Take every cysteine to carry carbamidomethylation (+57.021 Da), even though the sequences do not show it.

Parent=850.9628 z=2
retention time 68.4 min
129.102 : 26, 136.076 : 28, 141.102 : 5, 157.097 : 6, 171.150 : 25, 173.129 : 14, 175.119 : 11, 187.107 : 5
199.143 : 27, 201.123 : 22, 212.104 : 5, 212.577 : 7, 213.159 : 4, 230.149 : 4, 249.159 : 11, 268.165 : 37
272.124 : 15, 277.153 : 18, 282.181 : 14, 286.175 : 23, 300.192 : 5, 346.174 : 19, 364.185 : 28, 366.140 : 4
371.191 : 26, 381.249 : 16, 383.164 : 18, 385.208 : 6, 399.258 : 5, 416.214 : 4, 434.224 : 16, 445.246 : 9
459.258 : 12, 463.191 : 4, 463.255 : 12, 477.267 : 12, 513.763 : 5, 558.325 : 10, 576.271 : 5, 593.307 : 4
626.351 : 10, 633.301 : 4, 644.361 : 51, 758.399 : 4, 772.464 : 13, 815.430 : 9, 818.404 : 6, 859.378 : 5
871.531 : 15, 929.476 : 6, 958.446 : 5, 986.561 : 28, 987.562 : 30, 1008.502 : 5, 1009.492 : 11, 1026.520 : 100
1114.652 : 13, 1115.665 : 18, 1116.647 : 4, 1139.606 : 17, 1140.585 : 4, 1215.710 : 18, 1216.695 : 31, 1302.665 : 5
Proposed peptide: VVSLYLPNGNPIGTEK
Probability: 99%
Elemental formula: C77H125N19O24
Calculated monoisotopic mass: 1699.9145 Da
Intensity explained: 67%
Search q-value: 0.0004
Neutral mass: 1699.911 Da
Order not shown by the fragments: P11-I12, G13-K16
Assignments:
129.102 : 26 [y1-H2O], 136.076 : 28 [imm. Y], 141.102 : 5 [?], 157.097 : 6 [?], 171.150 : 25 [a2], 173.129 : 14 [SL-CO internal], 175.119 : 11 [?], 187.107 : 5 [VS internal]
199.143 : 27 [b2], 201.123 : 22 [SL internal], 212.104 : 5 [PN internal], 212.577 : 7 [?], 213.159 : 4 [?], 230.149 : 4 [?], 249.159 : 11 [LY-CO internal], 268.165 : 37 [b3-H2O]
272.124 : 15 [?], 277.153 : 18 [LY internal], 282.181 : 14 [VSL-H2O internal], 286.175 : 23 [b3], 300.192 : 5 [VSL internal], 346.174 : 19 [SLY-H2O internal], 364.185 : 28 [SLY internal], 366.140 : 4 [?]
371.191 : 26 [?], 381.249 : 16 [b4-H2O], 383.164 : 18 [PNGN internal], 385.208 : 6 [?], 399.258 : 5 [b4], 416.214 : 4 [y4-H2O], 434.224 : 16 [y4], 445.246 : 9 [?]
459.258 : 12 [?], 463.191 : 4 [?], 463.255 : 12 [VSLY internal], 477.267 : 12 [SLYL internal], 513.763 : 5 [y10++], 558.325 : 10 [?], 576.271 : 5 [?], 593.307 : 4 [PNGNPI internal]
626.351 : 10 [y6-H2O], 633.301 : 4 [?], 644.361 : 51 [y6], 758.399 : 4 [y7], 772.464 : 13 [b7], 815.430 : 9 [y8], 818.404 : 6 [?], 859.378 : 5 [?]
871.531 : 15 [?], 929.476 : 6 [y9], 958.446 : 5 [?], 986.561 : 28 [?], 987.562 : 30 [?], 1008.502 : 5 [y10-H2O], 1009.492 : 11 [y10-NH3], 1026.520 : 100 [y10]
1114.652 : 13 [?], 1115.665 : 18 [?], 1116.647 : 4 [?], 1139.606 : 17 [y11], 1140.585 : 4 [?], 1215.710 : 18 [?], 1216.695 : 31 [?], 1302.665 : 5 [y12]

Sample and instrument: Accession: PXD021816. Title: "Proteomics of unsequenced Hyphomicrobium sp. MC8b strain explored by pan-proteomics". This sample is of Hyphomicrobium sp. MC8b origin. Sample details: strain: MC8b; material: cells; medium: mineral minimal medium; time: exponential phase; genome: PRJEB40967. The peptides come from proteins digested with trypsin. These spectra were measured on Q Exactive HF.